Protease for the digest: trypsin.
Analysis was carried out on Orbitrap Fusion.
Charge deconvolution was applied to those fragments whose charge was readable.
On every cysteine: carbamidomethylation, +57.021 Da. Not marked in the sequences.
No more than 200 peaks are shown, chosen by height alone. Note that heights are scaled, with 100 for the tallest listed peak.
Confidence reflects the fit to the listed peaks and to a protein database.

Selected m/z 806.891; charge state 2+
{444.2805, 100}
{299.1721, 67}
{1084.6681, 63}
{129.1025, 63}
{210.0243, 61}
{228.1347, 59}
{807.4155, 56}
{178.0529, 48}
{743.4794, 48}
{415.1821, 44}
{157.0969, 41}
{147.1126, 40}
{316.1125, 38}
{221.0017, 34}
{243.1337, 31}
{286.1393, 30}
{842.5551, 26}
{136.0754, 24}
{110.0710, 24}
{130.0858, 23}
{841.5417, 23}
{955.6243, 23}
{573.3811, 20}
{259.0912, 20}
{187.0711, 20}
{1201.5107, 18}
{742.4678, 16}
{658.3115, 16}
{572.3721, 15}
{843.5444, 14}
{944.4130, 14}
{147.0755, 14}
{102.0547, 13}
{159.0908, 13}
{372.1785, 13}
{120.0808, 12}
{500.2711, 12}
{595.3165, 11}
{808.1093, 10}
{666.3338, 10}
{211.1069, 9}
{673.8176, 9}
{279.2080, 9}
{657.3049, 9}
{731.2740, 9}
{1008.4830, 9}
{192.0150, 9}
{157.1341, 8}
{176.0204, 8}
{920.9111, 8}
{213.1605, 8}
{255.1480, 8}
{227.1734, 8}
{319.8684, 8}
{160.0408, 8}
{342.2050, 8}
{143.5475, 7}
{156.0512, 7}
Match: LNAIEQM[+15.9949]MAFETAK
Confidence: tentative, 55%
Close rivals: LNAIEQMM[+15.9949]AFETAK (tentative, 40%)
The doubt is over which residue is modified.
Precursor neutral mass: 1611.767 Da
Marked peaks, assuming the first: 102.05 imm(E), 120.08 imm(F), 129.10 y1-18, 130.09 y1-17, 147.11 y1, 211.11 b2-17, 228.13 b2, 299.17 b3, 595.32 y5, 666.33 y6, 944.41 y8, 1008.48 y9-64, 1201.51 y10